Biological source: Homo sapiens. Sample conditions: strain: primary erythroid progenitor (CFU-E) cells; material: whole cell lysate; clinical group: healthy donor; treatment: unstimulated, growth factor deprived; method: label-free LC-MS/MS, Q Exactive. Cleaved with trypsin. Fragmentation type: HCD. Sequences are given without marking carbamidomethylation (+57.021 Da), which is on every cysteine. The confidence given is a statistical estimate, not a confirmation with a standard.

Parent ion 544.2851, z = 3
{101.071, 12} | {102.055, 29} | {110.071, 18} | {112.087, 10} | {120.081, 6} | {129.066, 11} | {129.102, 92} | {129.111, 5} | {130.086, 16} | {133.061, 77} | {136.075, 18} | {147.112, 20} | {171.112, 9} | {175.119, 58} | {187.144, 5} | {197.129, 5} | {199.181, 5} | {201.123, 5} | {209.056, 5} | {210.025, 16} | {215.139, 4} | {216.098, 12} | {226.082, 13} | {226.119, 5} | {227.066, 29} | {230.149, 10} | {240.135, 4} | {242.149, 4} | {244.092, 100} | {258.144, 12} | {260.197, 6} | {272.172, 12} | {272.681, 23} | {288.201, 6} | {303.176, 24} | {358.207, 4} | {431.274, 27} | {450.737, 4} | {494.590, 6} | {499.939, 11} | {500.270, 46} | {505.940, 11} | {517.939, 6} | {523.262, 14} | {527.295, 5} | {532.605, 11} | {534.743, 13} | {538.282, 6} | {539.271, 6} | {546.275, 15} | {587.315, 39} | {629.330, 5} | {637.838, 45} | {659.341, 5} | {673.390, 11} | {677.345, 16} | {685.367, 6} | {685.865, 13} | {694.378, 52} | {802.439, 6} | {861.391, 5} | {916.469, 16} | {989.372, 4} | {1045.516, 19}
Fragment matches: y1 (175.119); y2 (303.176); y3 (431.274); y4++ (272.681); y5 (673.390); y6 (802.439); y7 (916.469); y8 (1045.516); y8++ (523.262); y9++ (587.315); y10++ (637.838); y11++ (694.378); y12+++ (505.940); b2 (244.092); y10-NH3++ (629.330); y11-H2O++ (685.367); y11-NH3++ (685.865); b2-H2O (226.082); b2-NH3 (227.066); a2 (216.098); precursor-H2O+++ (538.282); LT-CO internal (187.144); LT-H2O internal (197.129); LT internal (215.139); TK internal (230.149); KE-H2O internal (240.135); QL internal (242.149); KE internal (258.144); EELK internal (500.270); imm(Q) (101.071); imm(E) (102.055); imm(R-NH3) (112.087)
Assignment: DQLTKENEELKQR
Posterior probability: 99%
Not ruled out: none close
Chemical formula: C67H115N21O26
Bond coverage: 12 of 12
Protein: Nucleoprotein TPR (TPR, P12270)
Position in protein: 1572-1584
Protein's organism: Homo sapiens
Neutral mass: 1629.833 Da
Residues the ladder does not order: none